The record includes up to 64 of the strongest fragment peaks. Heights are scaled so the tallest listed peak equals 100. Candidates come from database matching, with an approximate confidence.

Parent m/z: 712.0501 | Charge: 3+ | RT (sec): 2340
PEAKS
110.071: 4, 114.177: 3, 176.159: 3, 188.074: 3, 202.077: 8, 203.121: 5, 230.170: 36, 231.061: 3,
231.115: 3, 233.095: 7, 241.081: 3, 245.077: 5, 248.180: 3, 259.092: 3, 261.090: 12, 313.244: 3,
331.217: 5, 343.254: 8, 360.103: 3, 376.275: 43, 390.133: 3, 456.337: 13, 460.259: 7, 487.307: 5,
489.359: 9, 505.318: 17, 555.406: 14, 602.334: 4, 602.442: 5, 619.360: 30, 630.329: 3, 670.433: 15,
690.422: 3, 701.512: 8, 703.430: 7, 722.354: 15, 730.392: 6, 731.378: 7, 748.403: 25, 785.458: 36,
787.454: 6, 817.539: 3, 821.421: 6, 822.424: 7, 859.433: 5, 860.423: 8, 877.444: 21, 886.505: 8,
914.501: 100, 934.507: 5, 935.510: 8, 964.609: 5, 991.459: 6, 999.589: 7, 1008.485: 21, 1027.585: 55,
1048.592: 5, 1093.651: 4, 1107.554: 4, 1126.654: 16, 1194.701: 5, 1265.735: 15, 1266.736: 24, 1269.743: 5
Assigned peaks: 376.28 -> y1; 505.32 -> y2; 619.36 -> y3; 748.40 -> y4; 877.44 -> y5; 1008.49 -> y6; 1107.55 -> y7; 343.25 -> b1; 456.34 -> b2; 555.41 -> b3; 670.43 -> b4; 785.46 -> b5; 914.50 -> b6; 1027.59 -> b7; 1126.65 -> b8; 487.31 -> y2-H2O; 602.33 -> y3-NH3; 730.39 -> y4-H2O; 731.38 -> y4-NH3; 859.43 -> y5-H2O; 860.42 -> y5-NH3; 991.46 -> y6-NH3; 886.51 -> a6; 999.59 -> a7; 203.12 -> internal-VM-CO; 231.06 -> internal-DD; 231.12 -> internal-VM; 233.10 -> internal-ME-CO; 241.08 -> internal-EE-H2O; 245.08 -> internal-DE; 259.09 -> internal-EE; 261.09 -> internal-ME; 360.10 -> internal-DDE; 390.13 -> internal-MEE; 230.17 -> intact tag
Sequence: (tmt)-ILVDDELVMEENEK(tmt) (high, 99%)
Modified residues: a TMT 6/10/11-plex tag on the N-terminus and a TMT 6/10/11-plex tag on K14
Formula: C87[13C]8H158N18[15N]2O32S
Calculated monoisotopic mass: 2133.1281 Da
Precursor error: +0.2 ppm
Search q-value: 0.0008
Measured neutral mass: 2133.128 Da
Order not fixed by the main ion series: none
Looks chimeric with: (tmt)-TEFDVILK(tmt), charge 2, m/z 711.93; its peaks: 460.26 -> b2; 489.36 -> y2; 602.44 -> y3; 701.51 -> y4; 722.35 -> b4; 821.42 -> b5; 934.51 -> b6

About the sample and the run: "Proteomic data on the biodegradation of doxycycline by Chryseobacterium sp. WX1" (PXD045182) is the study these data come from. Source organism: Chryseobacterium sp. P567. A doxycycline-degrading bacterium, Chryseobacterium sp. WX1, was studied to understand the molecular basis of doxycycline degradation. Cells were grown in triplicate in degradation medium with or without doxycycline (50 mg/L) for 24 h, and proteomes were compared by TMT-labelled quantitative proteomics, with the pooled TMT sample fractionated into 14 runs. Conditions of this sample: strain: WX1; material: cells; time: 24 h; medium: doxycycline degradation medium. Proteins were proteolysed with trypsin. Acquired on Orbitrap Exploris 480 with HCD.